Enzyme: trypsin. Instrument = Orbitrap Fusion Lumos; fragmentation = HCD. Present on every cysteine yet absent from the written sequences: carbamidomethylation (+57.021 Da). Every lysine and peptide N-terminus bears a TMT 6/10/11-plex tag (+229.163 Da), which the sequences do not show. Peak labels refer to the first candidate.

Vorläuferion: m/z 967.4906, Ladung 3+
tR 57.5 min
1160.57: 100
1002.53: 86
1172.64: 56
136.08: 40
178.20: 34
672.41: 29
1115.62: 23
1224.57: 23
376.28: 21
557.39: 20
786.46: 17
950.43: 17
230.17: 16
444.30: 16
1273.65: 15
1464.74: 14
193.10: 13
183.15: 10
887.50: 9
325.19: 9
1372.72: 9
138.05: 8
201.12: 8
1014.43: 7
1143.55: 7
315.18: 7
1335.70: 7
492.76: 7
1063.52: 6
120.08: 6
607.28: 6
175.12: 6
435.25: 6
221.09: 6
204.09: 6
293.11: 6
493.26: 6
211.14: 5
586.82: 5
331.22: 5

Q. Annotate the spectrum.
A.
175.12: y1+
1014.43: y8+
1224.57: y10+
331.22: b1+
444.30: b2+
557.39: b3+
672.41: b4+
786.46: b5+
887.50: b6+
1002.53: b7+
1115.62: b8+
1172.64: b9+
1335.70: b10+
1464.74: b11+
315.18: y3-CH4SO+
607.28: y5-CH4SO+
950.43: y8-CH4SO+
1063.52: y9-CH4SO+
1160.57: y10-CH4SO+
1273.65: y11-CH4SO+
1372.72: y12-CH4SO+
183.15: int LP-CO
193.10: int GY-CO
211.14: int LP
221.09: int GY
293.11: int YE
325.19: int PIN
136.08: Y immonium
230.17: whole tag

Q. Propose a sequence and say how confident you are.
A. TIIDNTDLGYEVLPINTQYEGM[Oxidation]R - very high

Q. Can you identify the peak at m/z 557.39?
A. The peak at m/z 557.39 belongs to b3+, i.e. the first 3 residues (TII), charge 1+.

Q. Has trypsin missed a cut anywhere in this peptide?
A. None.

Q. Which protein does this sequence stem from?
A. Mitochondrial outer membrane protein SLC25A46 (Slc25a46, Q9CQS4), residues 348 to 370.

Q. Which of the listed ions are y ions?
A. y1, y8 and y10.